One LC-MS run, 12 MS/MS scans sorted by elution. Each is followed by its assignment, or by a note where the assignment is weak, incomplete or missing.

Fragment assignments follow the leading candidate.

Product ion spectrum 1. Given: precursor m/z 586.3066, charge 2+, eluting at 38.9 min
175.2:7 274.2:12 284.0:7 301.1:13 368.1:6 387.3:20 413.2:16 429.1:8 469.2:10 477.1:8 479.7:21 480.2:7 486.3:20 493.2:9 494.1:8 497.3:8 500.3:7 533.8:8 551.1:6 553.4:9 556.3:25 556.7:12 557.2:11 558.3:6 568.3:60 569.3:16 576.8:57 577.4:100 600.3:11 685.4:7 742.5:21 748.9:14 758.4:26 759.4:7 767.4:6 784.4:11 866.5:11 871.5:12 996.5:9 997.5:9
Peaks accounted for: 175.2 = y1 +R; 274.2 = y2 +V; 387.3 = y3 +L; 486.3 = y4 +V; 685.4 = y7 +GAA; 742.5 = y8 +G; 871.5 = y9 +Q[Deamidated]; 301.1 = b3 +GNE; 997.5 = b11; 284.0 = b3-NH3; 413.2 = b4-NH3; 469.2 = b5-H2O; 767.4 = b9-H2O; 577.4 = precursor-H2O++
Suggested sequence: GNEQ[Deamidated]GGAAVLVR (possible); or GNEQGGAAVLVR selected as M+1 (unlikely)
Deamidation and a 13C precursor both add about 1 Da.
From protein: Kinesin motor domain-containing protein (AB1Y20_000718, A0AB34K5L5)
Observed mass: 1170.599 Da

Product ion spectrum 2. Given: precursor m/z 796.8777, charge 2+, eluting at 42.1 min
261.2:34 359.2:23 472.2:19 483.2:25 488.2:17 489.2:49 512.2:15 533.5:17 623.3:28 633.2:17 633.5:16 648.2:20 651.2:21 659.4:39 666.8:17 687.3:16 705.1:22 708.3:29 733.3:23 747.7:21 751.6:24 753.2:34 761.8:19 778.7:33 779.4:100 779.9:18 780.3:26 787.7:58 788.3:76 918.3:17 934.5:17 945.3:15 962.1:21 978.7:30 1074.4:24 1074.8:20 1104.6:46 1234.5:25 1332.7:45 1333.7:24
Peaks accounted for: 261.2 = y2 +NK; 489.2 = y4 +EV; 659.4 = y6 +GI; 945.3 = y9 +GTQ; 1074.4 = y10 +E; 761.8 = y14++; 648.2 = b6; 705.1 = b7 +G; 934.5 = b9 +TQ; 1104.6 = b11 +GI; 1332.7 = b13 +EV; 472.2 = y4-NH3; 687.3 = b7-H2O; 1333.7 = b13 isotope
Suggested sequence: AMTSQEGTQGIEVNK (confident)
Mods: none
Theoretical neutral mass: 1591.7512 Da
Precursor error: -6.5 ppm
From protein: Methyltransferase (AB1Y20_017901, A0AB34JLY3)
Observed mass: 1591.741 Da

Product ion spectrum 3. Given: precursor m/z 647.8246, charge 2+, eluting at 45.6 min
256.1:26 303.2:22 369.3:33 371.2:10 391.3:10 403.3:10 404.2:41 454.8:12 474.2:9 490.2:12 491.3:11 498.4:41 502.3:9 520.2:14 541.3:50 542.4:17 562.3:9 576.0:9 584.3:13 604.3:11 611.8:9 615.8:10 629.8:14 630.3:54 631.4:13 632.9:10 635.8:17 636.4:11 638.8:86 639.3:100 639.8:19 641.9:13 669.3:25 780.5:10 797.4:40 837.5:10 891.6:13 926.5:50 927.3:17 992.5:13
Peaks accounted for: 303.2 = y2 +QR; 404.2 = y3 +T; 541.3 = y4 +H; 669.3 = y5 +Q; 797.4 = y6 +Q; 926.5 = y7 +E; 520.2 = y8++ +L; 256.1 = b2 +[Formyl]-NI; 369.3 = b3 +L; 498.4 = b4 +E; 891.6 = b7 +QQH; 992.5 = b8 +T; 638.8 = precursor-H2O++; 542.4 = y4 isotope; 927.3 = y7 isotope
Suggested sequence: [Formyl]-NILEQQHTQR (probable)
Mods: formylation on the N-terminus
Theoretical neutral mass: 1293.6426 Da
Precursor error: -6.1 ppm
From protein: Polyadenylate-binding protein (AB1Y20_007523, A0AB34IY51)
Observed mass: 1293.635 Da

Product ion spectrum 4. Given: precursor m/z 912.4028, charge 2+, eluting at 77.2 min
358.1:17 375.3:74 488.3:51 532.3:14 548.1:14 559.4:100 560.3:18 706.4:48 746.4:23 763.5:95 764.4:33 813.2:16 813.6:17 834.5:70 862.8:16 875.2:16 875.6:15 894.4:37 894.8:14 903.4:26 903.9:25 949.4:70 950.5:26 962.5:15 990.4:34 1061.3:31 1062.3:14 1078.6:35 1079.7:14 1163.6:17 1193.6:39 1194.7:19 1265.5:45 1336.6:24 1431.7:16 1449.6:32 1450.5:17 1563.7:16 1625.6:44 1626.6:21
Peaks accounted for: 375.3 = y4; 488.3 = y5 +I; 559.4 = y6 +A; 706.4 = y7 +F; 763.5 = y8 +G; 834.5 = y9 +A; 949.4 = y10 +D; 1078.6 = y11 +E; 1193.6 = y12 +D; 1625.6 = y16; 813.6 = y16++; 862.8 = y17++ +V; 990.4 = b9; 1061.3 = b10 +A; 1265.5 = b12 +GF; 1336.6 = b13 +A; 1449.6 = b14 +I; 1563.7 = b15 +N; 358.1 = y4-NH3; 1431.7 = b14-H2O; 746.4 = b7 or y8-NH3; 903.4 = precursor-H2O++; 560.3 = y6 isotope; 764.4 = y8 isotope; 950.5 = y10 isotope; 1062.3 = b10 isotope; 1079.7 = y11 isotope; 1194.7 = y12 isotope; 1450.5 = b14 isotope; 1626.6 = y16 isotope
Suggested sequence: VVDN[Ammonia-loss]GYDEDAGFAINGGK (likely)
Observed mass: 1822.791 Da

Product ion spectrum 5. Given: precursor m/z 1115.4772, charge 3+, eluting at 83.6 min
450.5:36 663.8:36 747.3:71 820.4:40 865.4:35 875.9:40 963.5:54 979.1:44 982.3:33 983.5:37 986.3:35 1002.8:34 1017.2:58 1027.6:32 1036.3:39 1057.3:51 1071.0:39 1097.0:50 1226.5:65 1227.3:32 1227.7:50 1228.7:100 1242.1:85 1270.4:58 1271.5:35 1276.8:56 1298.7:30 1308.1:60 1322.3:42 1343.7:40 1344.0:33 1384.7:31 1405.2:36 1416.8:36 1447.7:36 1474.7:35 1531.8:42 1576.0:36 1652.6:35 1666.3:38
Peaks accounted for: 747.3 = y6; 963.5 = y8 +SE; 820.4 = y14++; 1057.3 = y18++; 1308.1 = y22++; 1343.7 = y23++ +A; 1298.7 = b23++ or y22-H2O++
Suggested sequence: LGLDMQANEEEDDDEPQTHNVSEQEAMLR selected as M+1 (probable)
Mods: none
Theoretical neutral mass: 3342.4252 Da
From protein: Uncharacterized protein (AB1Y20_011252, A0AB34IMC6)
Observed mass: 3343.410 Da (M+1 peak)

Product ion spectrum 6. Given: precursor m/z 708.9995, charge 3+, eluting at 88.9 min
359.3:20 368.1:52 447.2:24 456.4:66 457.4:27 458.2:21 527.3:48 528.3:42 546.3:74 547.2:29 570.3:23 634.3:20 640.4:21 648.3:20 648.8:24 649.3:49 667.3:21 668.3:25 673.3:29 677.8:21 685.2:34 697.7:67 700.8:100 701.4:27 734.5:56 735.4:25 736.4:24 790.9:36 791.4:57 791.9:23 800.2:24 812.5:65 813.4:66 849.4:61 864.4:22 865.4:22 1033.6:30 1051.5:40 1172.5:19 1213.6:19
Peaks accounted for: 359.3 = y3 +LVK; 456.4 = y4 +P; 527.3 = y5 +A; 640.4 = y6 +L; 697.7 = y7 +G; 812.5 = y8 +N[Deamidated]; 667.3 = y13++; 447.2 = b4; 546.3 = b5 +V; 864.4 = b8 +SC[Carbamidomethyl]A; 800.2 = b15++; 648.3 = b12-H2O++; 734.5 = b14-H2O++; 457.4 = y4 isotope; 547.2 = b5 isotope
Suggested sequence: TMDVVSC[Carbamidomethyl]ASC[Carbamidomethyl]TTN[Deamidated]GLAPLVK (confident)
Mods: carbamidomethylation on C7, carbamidomethylation on C10 and deamidation on N13
Theoretical neutral mass: 2123.9901 Da
Precursor error: -6.3 ppm
Observed mass: 2123.977 Da

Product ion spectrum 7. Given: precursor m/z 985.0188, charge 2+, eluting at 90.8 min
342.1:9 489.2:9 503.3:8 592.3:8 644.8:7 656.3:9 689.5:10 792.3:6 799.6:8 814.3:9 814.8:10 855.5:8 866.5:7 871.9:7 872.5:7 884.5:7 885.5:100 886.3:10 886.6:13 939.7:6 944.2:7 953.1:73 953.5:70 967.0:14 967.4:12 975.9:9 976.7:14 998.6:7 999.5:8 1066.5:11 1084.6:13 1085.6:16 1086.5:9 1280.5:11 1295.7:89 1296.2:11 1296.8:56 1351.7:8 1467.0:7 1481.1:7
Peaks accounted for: 503.3 = y5; 689.5 = y7 +GE; 885.5 = y9 +PV; 998.6 = y10 +I; 1085.6 = y11 +S; 1295.7 = y13 +PI; 814.8 = y16++ +M[Oxidation]GK; 872.5 = y17++ +D; 342.1 = b3 +[Formyl]-VVD; 489.2 = b4 +M[Oxidation]; 884.5 = b8; 1084.6 = b10 +SI; 1467.0 = b14; 656.3 = b6-H2O; 866.5 = b8-H2O; 953.5 = b9-H2O; 1066.5 = b10-H2O; 975.9 = precursor-H2O++; 886.3 = y9 isotope; 1086.5 = y11 isotope
Suggested sequence: [Formyl]-VVDM[Oxidation]GKPISIPVGEGTLGR (probable)
Mods: formylation on the N-terminus and oxidation on M4
Theoretical neutral mass: 1968.0350 Da
Precursor error: -6.1 ppm
From protein: ATP synthase subunit beta (AB1Y20_021215, A0AB34JI36)
Observed mass: 1968.023 Da

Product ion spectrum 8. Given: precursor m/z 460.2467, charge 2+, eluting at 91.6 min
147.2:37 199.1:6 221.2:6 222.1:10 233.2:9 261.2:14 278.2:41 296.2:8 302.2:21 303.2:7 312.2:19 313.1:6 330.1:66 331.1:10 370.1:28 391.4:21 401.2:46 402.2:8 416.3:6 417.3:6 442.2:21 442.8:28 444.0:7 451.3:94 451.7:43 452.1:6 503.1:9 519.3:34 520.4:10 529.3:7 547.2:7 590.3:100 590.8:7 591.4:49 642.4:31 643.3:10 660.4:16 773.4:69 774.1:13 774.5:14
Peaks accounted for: 147.2 = y1 +K; 278.2 = y2 +M; 391.4 = y3 +L; 519.3 = y4 +Q; 590.3 = y5 +A; 296.2 = y5++; 330.1 = b3 +[Formyl]-STI; 401.2 = b4 +A; 529.3 = b5 +Q; 642.4 = b6 +L; 773.4 = b7 +M; 261.2 = y2-NH3; 199.1 = b2-H2O; 312.2 = b3-H2O; 302.2 = a3; 451.3 = precursor-H2O++; 402.2 = b4 isotope; 520.4 = y4 isotope; 643.3 = b6 isotope
Suggested sequence: [Formyl]-STIAQLMK (probable)
Mods: formylation on the N-terminus
Theoretical neutral mass: 918.4845 Da
Precursor error: -6.1 ppm
From protein: ATP synthase subunit alpha (AB1Y20_004605, A0AB34IZR1)
Observed mass: 918.479 Da

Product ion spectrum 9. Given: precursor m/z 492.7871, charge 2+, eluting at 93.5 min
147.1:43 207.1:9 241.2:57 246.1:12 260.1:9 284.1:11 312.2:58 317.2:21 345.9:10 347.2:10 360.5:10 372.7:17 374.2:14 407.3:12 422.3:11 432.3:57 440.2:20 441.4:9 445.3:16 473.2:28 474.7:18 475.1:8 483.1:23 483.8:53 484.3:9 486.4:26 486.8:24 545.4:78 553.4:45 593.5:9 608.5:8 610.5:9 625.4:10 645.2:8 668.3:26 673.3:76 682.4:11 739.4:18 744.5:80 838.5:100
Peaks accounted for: 147.1 = y1 +K; 246.1 = y2 +V; 317.2 = y3 +A; 432.3 = y4 +D; 545.4 = y5 +I; 673.3 = y6 +Q; 744.5 = y7 +A; 372.7 = y7++; 241.2 = b2 +[Formyl]-LV; 312.2 = b3 +A; 440.2 = b4 +Q; 553.4 = b5 +I; 668.3 = b6 +D; 739.4 = b7 +A; 838.5 = b8 +V; 284.1 = a3; 422.3 = b4-H2O or y8++; 483.8 = precursor-H2O++
Suggested sequence: [Formyl]-LVAQIDAVK (probable)
Mods: formylation on the N-terminus
Theoretical neutral mass: 983.5651 Da
Precursor error: -5.6 ppm
From protein: Mitochondrial-processing peptidase subunit alpha (AB1Y20_007074, A0AB34J273)
Observed mass: 983.560 Da

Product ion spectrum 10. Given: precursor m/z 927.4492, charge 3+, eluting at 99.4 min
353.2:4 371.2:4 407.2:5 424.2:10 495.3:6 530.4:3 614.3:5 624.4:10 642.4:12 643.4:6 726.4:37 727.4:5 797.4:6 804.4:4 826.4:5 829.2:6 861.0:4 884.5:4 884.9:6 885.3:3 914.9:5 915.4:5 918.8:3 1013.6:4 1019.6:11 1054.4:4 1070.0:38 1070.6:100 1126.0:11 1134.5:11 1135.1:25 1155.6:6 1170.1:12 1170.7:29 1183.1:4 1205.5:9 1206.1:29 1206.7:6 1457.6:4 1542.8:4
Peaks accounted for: 1019.6 = y9; 829.2 = y16++; 914.9 = y18++ +GD; 1070.0 = y21++ +PNV; 1134.5 = y22++ +E; 1170.1 = y23++ +A; 1205.5 = y24++ +A; 861.0 = y26+++ +GL; 371.2 = b4; 642.4 = b7 +AAE; 353.2 = b4-H2O; 424.2 = b5-H2O; 495.3 = b6-H2O; 624.4 = b7-H2O; 614.3 = a7; 1126.0 = y22-H2O++ or y22-NH3++; 643.4 = b7 isotope
Suggested sequence: SLGLAAEPNVGDN[Deamidated]GVHASASPFEALAER (unlikely)
Observed mass: 2779.326 Da

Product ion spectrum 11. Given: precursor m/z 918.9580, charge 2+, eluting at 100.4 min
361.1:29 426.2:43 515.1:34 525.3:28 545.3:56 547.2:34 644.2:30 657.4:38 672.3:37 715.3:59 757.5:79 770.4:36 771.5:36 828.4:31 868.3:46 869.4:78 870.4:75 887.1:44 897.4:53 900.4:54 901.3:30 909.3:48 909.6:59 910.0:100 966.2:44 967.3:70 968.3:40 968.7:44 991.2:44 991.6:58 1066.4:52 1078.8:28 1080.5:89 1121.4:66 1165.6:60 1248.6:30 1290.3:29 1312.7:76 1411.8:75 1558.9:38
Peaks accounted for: 757.5 = y7; 828.4 = y8 +A; 991.6 = y9 +Y; 1078.8 = y10 +S; 1165.6 = y11 +S; 1312.7 = y12 +M[Oxidation]; 1411.8 = y13 +V; 1558.9 = y14 +F; 426.2 = b3 +[Formyl]-IHF; 525.3 = b4 +V; 672.3 = b5 +M[Oxidation]; 1080.5 = b9; 644.2 = a5; 910.0 = precursor-H2O++
Suggested sequence: [Formyl]-IHFVM[Oxidation]SSYAPIISAEK (probable)
Mods: formylation on the N-terminus and oxidation on M5
Theoretical neutral mass: 1835.9128 Da
Precursor error: -6.2 ppm
Observed mass: 1835.901 Da

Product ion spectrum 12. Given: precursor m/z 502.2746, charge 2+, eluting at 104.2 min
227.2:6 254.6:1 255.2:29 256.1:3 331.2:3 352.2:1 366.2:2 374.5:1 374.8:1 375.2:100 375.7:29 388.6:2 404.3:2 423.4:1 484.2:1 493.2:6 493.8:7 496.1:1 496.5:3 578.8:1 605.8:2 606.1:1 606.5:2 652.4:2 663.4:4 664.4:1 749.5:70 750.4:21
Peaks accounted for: 404.3 = y4; 749.5 = y7 +PTF; 375.2 = y7++; 255.2 = b2 +[Formyl]-LI; 227.2 = a2; 493.2 = precursor-H2O++; 750.4 = y7 isotope
Suggested sequence: [Formyl]-LIPTFEAGK (unlikely)
Observed mass: 1002.535 Da

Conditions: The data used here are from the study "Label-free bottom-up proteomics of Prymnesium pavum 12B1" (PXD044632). The sample is from Prymnesium parvum. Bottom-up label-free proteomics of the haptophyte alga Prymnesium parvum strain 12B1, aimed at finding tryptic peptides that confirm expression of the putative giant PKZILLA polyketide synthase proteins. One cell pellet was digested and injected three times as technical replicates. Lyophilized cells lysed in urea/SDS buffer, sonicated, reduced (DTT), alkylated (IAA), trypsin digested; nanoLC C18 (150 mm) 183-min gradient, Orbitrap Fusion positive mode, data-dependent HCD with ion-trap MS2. Experimental condition: strain: 12B1; material: lyophilized cell pellet; extract: tryptic peptides (urea/SDS lysate). Proteolysis: trypsin. The spectra come from Orbitrap Fusion, and fragmentation was by CID. MS2 resolution: low (0.5 m/z tolerance).